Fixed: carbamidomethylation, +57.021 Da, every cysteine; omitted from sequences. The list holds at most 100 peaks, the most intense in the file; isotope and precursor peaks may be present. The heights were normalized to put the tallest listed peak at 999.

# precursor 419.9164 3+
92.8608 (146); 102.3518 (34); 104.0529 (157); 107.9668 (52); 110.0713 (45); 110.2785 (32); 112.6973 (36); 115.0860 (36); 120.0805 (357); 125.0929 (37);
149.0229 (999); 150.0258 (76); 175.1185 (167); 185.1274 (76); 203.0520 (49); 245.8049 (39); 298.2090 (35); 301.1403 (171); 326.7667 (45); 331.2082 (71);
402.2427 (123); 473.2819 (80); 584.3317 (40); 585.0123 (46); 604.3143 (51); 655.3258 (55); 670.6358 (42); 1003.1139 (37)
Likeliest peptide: LALVSGLMAAGVR
ID confidence: 99%
Modifications: none | Chemical formula: C55H100N16O15S | Precursor error: -0.1 ppm | Bond coverage: 7 of 12 | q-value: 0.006 | Observed mass: 1256.727 Da | Order not shown by the fragments: L1-A2, V4-L7, G11-V12
Fragment assignments: immonium M (104.05); y1 (175.12); b2 (185.13); b3 (298.21); y3 (331.21); y4 (402.24); y5 (473.28); y6 (604.31)

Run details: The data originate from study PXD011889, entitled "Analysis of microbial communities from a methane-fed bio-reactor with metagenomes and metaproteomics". Recorded for this sample: organism: bioreactor microbial community (Methylocystis, Pseudoxanthomonas, Meiothermus); treatment: methane with selenate as electron acceptor. Enzyme used for proteolysis: trypsin. Acquired on Q Exactive Plus with HCD.